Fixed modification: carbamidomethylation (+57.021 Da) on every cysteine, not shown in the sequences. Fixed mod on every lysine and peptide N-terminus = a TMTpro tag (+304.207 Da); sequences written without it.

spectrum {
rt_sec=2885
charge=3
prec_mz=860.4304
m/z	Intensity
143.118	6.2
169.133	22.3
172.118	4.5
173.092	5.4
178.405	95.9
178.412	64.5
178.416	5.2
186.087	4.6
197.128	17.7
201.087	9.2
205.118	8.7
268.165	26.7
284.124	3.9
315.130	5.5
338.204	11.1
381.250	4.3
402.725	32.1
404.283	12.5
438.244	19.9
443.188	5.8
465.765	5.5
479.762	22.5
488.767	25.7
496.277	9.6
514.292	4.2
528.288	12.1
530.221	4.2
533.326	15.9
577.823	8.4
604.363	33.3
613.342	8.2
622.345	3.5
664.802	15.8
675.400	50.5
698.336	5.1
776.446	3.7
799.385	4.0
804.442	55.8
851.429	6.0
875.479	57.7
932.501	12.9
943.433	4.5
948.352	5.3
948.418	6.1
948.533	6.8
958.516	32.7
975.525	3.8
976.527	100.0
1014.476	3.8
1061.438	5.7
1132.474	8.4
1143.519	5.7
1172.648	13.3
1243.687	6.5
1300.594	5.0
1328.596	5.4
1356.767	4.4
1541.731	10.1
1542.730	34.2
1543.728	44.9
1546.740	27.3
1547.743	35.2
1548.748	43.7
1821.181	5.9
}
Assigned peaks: 205.118: y2, 268.165: PVA internal, 315.130: AEN internal, 381.250: PVAL internal, 404.283: b1, 496.277: PVALD internal, 533.326: b2, 604.363: b3, 675.400: b4, 776.446: a5, 804.442: b5, 875.479: b6, 948.533: a7, 958.516: b7-H2O, 976.527: b7, 1172.648: b9, 1243.687: b10, 1356.767: b11
Top hit: VEAAEATPVALDSDTSGAENAAVS [very likely]
Modifications: only the fixed ones
Chemical formula: C101[13C]7H176N26[15N]2O44
Theoretical neutral mass: 2578.2571 Da
Mass error: +4.8 ppm
Share of listed intensity explained: 39%
Bonds covered: 11 of 23
Protein: Coiled-coil domain-containing protein 97 (CCDC97, Q96F63)
Taxon: Homo sapiens
Measured neutral mass: 2578.269 Da
Specificity: one end was not made by the enzyme
Order not shown by the fragments: P8-V9, D12-A22, V23-S24

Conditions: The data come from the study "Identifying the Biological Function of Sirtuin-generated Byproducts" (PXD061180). The sample under study is from Homo sapiens. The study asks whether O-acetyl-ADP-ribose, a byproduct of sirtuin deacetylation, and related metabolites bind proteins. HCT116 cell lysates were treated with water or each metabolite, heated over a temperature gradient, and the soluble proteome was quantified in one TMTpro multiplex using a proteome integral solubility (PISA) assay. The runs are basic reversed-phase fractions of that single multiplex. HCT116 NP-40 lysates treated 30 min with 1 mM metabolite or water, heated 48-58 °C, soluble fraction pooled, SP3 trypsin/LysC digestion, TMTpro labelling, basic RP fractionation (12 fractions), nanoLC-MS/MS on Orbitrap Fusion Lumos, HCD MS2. The sample: strain: HCT116; material: cell lysate; extract: soluble fraction after 48-58 °C heat gradient; multiplexed treatments: water control, O-acetyl-ADP-ribose, ADP-ribose, nicotinamide, NAD, AMP (1 mM each). The protease here was trypsin. The spectra come from Orbitrap Fusion Lumos, and fragmentation was by HCD.